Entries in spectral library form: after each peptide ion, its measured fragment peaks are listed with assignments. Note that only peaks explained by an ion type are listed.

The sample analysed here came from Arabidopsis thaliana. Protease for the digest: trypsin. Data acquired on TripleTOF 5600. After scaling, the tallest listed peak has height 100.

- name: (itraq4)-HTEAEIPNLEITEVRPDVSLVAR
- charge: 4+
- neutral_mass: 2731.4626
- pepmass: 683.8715
215.137 (int. 8.3) (int. IT) | 357.178 (int. 6.0) (int. NLE) | 383.216 (int. 6.8) (b2) | 512.255 (int. 18.7) (b3) | 583.293 (int. 17.0) (b4)
636.693 (int. 24.6) (y17+++) | 644.407 (int. 18.8) (y6) | 694.332 (int. 8.1) (b5-H2O) | 712.335 (int. 100.0) (b5) | 797.432 (int. 5.9) (a6)
825.420 (int. 7.9) (b6) | 856.491 (int. 16.6) (y8) | 906.000 (int. 9.5) (y16++) | 954.532 (int. 29.7) (y17++) | 1111.656 (int. 11.2) (y10)
1240.691 (int. 7.5) (y11) | 1341.753 (int. 32.1) (y12) | 1454.838 (int. 31.1) (y13) | 1583.880 (int. 41.3) (y14) | 1696.958 (int. 19.1) (y15)
1891.041 (int. 7.6) (y17-NH3) | 2732.483 (int. 22.6) (prec)
Est. probability: 0.99

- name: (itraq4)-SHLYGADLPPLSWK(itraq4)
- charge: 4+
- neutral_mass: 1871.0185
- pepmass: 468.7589
232.143 (int. 28.2) (b1) | 341.199 (int. 22.7) (a2) | 351.692 (int. 18.4) (b5++) | 369.201 (int. 50.8) (b2) | 464.270 (int. 18.6) (b3-H2O)
477.304 (int. 58.0) (y2) | 501.261 (int. 33.9) (b8++) | 564.326 (int. 62.1) (y3) | 677.425 (int. 41.1) (y4) | 756.453 (int. 11.3) (y5-H2O)
888.448 (int. 100.0) (b7) | 1001.532 (int. 24.1) (b8)
Est. probability: 0.99

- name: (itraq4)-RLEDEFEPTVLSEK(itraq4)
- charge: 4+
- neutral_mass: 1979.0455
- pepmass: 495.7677
291.213 (int. 59.0) (y1) | 420.255 (int. 33.2) (y2) | 489.272 (int. 8.8) (y3-H2O) | 491.517 (int. 8.8) (prec-NH3++++) | 507.286 (int. 100.0) (y3)
620.377 (int. 7.6) (y4) | 641.339 (int. 11.5) (b4-NH3) | 658.364 (int. 25.3) (b4) | 719.442 (int. 10.3) (y5) | 787.404 (int. 12.2) (b5)
906.485 (int. 14.5) (a6) | 934.486 (int. 18.4) (b6) | 1063.517 (int. 28.9) (b7) | 1160.569 (int. 10.7) (b8) | 1243.607 (int. 32.4) (b9-H2O)
1342.691 (int. 12.2) (b10-H2O) | 1360.682 (int. 32.9) (b10)
Est. probability: 0.99